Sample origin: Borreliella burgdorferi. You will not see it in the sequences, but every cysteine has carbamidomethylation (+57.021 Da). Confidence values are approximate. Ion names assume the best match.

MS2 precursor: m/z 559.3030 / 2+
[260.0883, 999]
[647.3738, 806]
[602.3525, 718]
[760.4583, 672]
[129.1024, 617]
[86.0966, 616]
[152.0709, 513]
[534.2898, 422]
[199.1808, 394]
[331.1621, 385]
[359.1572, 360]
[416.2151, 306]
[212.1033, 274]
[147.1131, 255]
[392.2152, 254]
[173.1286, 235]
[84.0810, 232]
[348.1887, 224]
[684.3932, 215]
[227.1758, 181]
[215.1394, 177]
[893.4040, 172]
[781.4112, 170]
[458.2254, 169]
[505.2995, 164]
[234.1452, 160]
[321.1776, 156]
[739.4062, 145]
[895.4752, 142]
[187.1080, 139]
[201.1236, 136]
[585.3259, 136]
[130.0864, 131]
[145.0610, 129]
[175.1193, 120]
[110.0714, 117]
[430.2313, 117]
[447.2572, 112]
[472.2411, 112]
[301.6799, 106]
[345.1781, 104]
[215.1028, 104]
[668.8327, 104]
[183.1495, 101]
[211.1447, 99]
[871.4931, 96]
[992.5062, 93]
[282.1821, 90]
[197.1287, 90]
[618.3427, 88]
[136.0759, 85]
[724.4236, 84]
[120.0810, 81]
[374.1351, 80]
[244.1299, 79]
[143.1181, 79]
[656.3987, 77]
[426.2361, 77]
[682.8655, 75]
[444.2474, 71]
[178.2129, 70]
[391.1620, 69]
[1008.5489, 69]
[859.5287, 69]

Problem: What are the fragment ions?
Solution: b(2) at 244.1299; b(3) at 359.1572; b(4) at 472.2411; b(5) at 585.3259; a(3) at 331.1621; a(4) at 444.2474; imm. K-NH3 at 84.0810; imm. L/I at 86.0966

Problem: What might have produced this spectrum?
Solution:
#1 KN[+0.9840]N[+0.9840]ILSISNL | strong, 85%

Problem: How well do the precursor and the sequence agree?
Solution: By calculation the m/z is 559.3086, which means an error of -10.0 ppm.

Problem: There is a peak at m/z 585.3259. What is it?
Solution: m/z 585.3259, ion b(5), the first 5 residues (KNNIL), charge 1+.

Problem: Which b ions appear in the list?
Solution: b2, b3, b4 and b5.